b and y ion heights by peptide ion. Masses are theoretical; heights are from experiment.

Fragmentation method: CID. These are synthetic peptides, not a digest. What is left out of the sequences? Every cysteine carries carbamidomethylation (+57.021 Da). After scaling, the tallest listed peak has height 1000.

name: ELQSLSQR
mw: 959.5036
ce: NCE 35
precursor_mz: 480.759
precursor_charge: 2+
         质荷比         相对强度           归属
     175.119           50        y(1)+
     243.134           50        b(2)+
     303.178          140        y(2)+
     359.696          120       y(6)++
     371.193           70        b(3)+
     390.210         1000        y(3)+
     416.238           20       y(7)++
     458.225           30        b(4)+
     503.294          130        y(4)+
     571.309           70        b(5)+
     590.326          480        y(5)+
     658.341           20        b(6)+
     718.384          150        y(6)+
     786.399           10        b(7)+
     831.468           10        y(7)+

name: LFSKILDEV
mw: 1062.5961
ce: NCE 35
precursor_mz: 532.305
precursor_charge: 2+
         质荷比         相对强度           归属
     247.129           30        y(2)+
     261.160          380        b(2)+
     348.192           30        b(3)+
     358.713           40       y(6)++
     362.156          210        y(3)+
     402.229           50       y(7)++
     409.245           50       b(7)++
     473.766          920       b(8)++
     475.240          130        y(4)+
     476.287          160        b(4)+
     588.324           40        y(5)+
     589.371           60        b(5)+
     702.455          380        b(6)+
     716.419           60        y(6)+
     803.451         1000        y(7)+
     817.482          140        b(7)+
     946.524          220        b(8)+
     950.519           40        y(8)+

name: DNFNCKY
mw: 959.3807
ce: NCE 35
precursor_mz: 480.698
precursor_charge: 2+
         质荷比         相对强度           归属
     182.081          795        y(1)+
     230.077          603        b(2)+
     310.176          192        y(2)+
     366.163          192       y(5)++
     377.146          269        b(3)+
     390.161          269       b(6)++
     423.184          115       y(6)++
     470.207          359        y(3)+
     491.188           90        b(4)+
     584.250          897        y(4)+
     651.219          231        b(5)+
     731.318         1000        y(5)+
     779.314          731        b(6)+

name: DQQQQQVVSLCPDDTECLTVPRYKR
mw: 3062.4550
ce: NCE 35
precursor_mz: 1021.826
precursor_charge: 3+
         质荷比         相对强度           归属
     360.219           30       y(5)++
     372.151           10        b(3)+
     409.753           20       y(6)++
     460.277           30       y(7)++
     466.277           20        y(3)+
     500.210           40        b(4)+
     516.819           20       y(8)++
     596.835           40       y(9)++
     628.269           50        b(5)+
     661.356           30      y(10)++
     711.880          310      y(11)++
     719.431           20        y(5)+
     756.327           30        b(6)+
     769.393          160      y(12)++
     826.907           40      y(13)++
     855.396          140        b(7)+
     875.433          530      y(14)++
     919.547           40        y(7)+
     954.464          130        b(8)+
     955.448          600      y(15)++
    1011.990          150      y(16)++
    1055.506         1000      y(17)++
    1105.041          990      y(18)++
    1154.580          360       b(10)+
    1192.662           20        y(9)+
    1218.604          280      y(20)++
    1282.633          250      y(21)++
    1314.611           60       b(11)+
    1346.663          150      y(22)++
    1381.131           10      b(23)++
    1410.692           80      y(23)++
    1422.752           10       y(11)+
    1526.690           20       b(13)+
    1641.717           30       b(14)+